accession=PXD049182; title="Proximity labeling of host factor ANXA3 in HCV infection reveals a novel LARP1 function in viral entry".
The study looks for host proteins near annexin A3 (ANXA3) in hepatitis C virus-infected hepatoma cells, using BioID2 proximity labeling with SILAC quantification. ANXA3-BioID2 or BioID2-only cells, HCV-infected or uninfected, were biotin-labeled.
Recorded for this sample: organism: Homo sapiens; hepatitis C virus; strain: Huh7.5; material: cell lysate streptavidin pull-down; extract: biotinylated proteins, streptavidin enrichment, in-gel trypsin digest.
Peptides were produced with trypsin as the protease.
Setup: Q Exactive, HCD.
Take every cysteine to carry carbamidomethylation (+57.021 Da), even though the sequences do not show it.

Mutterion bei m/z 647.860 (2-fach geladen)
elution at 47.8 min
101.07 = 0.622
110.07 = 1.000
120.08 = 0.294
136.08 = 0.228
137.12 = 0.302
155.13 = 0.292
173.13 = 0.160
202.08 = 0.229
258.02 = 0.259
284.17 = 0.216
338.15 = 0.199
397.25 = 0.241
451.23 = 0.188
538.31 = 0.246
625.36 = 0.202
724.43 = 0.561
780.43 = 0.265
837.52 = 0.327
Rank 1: SNQQLVDIIEK(+8.01) - firm
Formula: C49[13C]6H95N13[15N]2O20; Intensity explained: 56%; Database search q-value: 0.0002; Source protein: Proteasome activator complex subunit 3 (PSME3, P61289); Observed mass: 1293.705 Da; Residues the ladder does not order: S1-N2, D7-I8
Ions assigned:
101.07 = 0.622 imm. Q
110.07 = 1.000 unassigned
120.08 = 0.294 unassigned
136.08 = 0.228 unassigned
137.12 = 0.302 y1-H2O+
155.13 = 0.292 y1+
173.13 = 0.160 unassigned
202.08 = 0.229 b2+
258.02 = 0.259 unassigned
284.17 = 0.216 y2+
338.15 = 0.199 unassigned
397.25 = 0.241 y3+
451.23 = 0.188 unassigned
538.31 = 0.246 y9-H2O++
625.36 = 0.202 y5+
724.43 = 0.561 y6+
780.43 = 0.265 unassigned
837.52 = 0.327 y7+